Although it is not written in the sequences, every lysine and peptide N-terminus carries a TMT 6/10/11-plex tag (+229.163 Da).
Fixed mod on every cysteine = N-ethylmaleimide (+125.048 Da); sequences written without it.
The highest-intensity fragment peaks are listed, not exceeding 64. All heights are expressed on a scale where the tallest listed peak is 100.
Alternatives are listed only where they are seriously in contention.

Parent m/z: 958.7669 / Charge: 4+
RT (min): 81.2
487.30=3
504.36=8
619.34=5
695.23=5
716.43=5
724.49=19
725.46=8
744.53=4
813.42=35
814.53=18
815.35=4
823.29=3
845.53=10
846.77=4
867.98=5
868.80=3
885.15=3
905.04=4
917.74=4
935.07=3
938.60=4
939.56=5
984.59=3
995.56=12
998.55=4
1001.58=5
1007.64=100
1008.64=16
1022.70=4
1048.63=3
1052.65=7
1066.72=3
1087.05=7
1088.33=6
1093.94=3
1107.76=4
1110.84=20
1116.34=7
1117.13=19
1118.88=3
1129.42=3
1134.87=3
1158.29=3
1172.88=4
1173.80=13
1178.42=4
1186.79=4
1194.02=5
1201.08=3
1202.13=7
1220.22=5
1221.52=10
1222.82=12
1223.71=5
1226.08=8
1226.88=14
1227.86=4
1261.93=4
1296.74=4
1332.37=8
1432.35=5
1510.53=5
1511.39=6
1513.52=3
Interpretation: AMEEMN[-17.0265]GKDLEGENIEIVFAKPPDQK
Certainty: 60%
Other candidates: something else, probability 40%
Fragment ions:
504.36	y2 +QK
619.34	y3 +D
716.43	y4 +P
813.42	y5 +P
724.49	b9 2+
845.53	b11 2+ +LE
938.60	b13 2+ +GE
995.56	b14 2+ +N
1222.82	b18 2+
1007.64	b21 3+ +FAK
487.30	y2-NH3
814.53	y5 13C

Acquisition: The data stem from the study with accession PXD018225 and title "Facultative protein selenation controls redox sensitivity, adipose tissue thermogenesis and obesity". Source species: Mus musculus. Enzymatic digestion was performed using trypsin. Spectra were acquired by CID fragmentation; the instrument was LTQ Orbitrap Velos. Fragment m/z values are accurate only to about 0.5.